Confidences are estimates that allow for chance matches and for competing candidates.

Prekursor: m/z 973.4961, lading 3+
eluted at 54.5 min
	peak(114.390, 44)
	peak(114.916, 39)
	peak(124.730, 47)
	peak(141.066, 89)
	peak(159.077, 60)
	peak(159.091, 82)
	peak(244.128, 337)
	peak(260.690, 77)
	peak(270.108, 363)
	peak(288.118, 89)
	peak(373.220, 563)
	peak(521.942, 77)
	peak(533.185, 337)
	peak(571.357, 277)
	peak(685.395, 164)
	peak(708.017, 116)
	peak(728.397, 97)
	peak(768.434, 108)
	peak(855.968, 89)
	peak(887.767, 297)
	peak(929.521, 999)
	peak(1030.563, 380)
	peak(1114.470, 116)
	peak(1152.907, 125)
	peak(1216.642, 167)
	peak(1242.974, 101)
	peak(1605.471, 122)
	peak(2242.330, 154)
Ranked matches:
1) SGVISDTELQQALSNGTWTPFNPVTVR as its M+1 isotope, probability 60%
2) another sequence or form, probability 40%
Precursor neutral mass: 2917.466 Da (M+1 peak)
Ion assignments: 929.521: y8, 1030.563: y9, 244.128: b3, 571.357: y5, 1216.642: y10, 685.395: y6, 141.066: internal GT-H2O, 159.091: imm. W, 159.077: internal GT

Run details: Organism: Homo sapiens. The protease used was trypsin. Fragmentation: HCD.